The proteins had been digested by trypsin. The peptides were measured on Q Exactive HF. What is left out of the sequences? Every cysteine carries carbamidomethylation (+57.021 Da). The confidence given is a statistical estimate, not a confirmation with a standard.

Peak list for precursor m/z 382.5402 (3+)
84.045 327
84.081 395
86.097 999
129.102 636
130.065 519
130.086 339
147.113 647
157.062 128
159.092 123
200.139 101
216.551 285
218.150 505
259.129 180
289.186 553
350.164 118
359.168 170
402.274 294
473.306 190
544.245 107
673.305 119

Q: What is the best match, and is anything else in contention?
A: {"SDRWQALAAK": "high, 99%"}

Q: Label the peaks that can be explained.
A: 84.045 = immonium Q-NH3 | 84.081 = immonium K-NH3 | 86.097 = immonium L/I | 129.102 = y1-H2O | 130.086 = y1-NH3 | 147.113 = y1 | 159.092 = immonium W | 200.139 = y2-H2O | 218.150 = y2 | 289.186 = y3 | 359.168 = b3 | 402.274 = y4 | 473.306 = y5 | 673.305 = b5

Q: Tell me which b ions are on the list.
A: b3 and b5.

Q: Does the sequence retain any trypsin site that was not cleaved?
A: The number of missed sites is 1: after R3.